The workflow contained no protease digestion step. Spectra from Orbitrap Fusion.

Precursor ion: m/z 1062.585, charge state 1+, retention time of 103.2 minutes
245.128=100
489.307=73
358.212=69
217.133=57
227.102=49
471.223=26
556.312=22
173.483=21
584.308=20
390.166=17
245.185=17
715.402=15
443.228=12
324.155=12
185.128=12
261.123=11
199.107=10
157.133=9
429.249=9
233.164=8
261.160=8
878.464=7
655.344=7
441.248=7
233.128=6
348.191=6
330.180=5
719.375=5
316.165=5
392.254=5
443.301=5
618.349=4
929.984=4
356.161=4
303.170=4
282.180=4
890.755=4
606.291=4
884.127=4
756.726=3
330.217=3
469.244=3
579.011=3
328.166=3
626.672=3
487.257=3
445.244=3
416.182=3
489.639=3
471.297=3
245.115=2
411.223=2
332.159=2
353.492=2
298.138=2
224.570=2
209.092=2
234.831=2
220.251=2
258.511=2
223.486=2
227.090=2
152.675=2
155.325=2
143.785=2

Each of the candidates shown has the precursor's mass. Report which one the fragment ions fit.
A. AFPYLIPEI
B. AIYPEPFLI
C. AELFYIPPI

AIYPEPFLI (B).

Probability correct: 99%
Peak assignments:
245.185  y2
392.254  y3
489.307  y4
618.349  y5
715.402  y6
878.464  y7
185.128  b2
348.191  b3
445.244  b4
471.297  y4-18
157.133  a2
324.155  internal PEP
358.212  internal PFL
390.166  internal YPE
471.223  internal PEPF
487.257  internal EPFL
584.308  internal PEPFL